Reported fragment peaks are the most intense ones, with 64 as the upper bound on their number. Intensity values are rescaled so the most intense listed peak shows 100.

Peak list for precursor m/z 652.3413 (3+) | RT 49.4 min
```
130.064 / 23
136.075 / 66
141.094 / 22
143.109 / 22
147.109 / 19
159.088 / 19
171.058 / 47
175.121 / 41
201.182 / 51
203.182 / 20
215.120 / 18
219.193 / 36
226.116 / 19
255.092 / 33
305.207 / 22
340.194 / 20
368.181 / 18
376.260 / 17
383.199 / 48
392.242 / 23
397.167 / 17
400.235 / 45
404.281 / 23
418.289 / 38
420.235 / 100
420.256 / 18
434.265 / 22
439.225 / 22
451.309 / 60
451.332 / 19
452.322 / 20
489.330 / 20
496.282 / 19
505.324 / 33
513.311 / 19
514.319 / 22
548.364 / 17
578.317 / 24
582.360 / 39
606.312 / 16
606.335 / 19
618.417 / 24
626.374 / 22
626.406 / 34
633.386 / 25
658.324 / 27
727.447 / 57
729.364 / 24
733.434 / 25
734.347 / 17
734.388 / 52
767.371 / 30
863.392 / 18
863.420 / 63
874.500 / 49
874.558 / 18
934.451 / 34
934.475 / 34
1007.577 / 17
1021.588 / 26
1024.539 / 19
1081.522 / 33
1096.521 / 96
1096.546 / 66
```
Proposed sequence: (itraq8)-DWQEAFFTILPQR
Match confidence: 90%
Formula: C85[13C]7H135N22[15N]O24 | Mass error: -12.0 ppm | Matched intensity: 34% | Bonds covered: 11 of 12 | Protein's organism: Mus musculus | Measured neutral mass: 1954.002 Da | Residues the ladder does not order: P11-Q12
Peak labels: [(175.12, "y1"), (383.20, "y3-NH3"), (392.24, "a1"), (400.24, "y3"), (420.24, "b1"), (496.28, "y4-NH3"), (513.31, "y4"), (578.32, "a2"), (606.31, "b2"), (626.41, "y5"), (727.45, "y6"), (734.39, "b3"), (863.42, "b4"), (874.50, "y7"), (934.45, "b5"), (1021.59, "y8"), (1081.52, "b6")]

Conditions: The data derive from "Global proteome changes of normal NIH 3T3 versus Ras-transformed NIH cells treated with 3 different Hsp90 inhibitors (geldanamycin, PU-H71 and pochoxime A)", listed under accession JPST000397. Source species: Mus musculus. Conditions of this sample: material: cultured fibroblast cells; time: 24 h treatment; medium: DMEM with 10% fetal bovine serum; mixed in run: normal NIH-3T3 and Ras-transformed NIH-3T3 cells treated with vehicle (DMSO), geldanamycin, PU-H71 or pochoxime A. For digestion, trypsin was used. Instrument: TripleTOF 5600.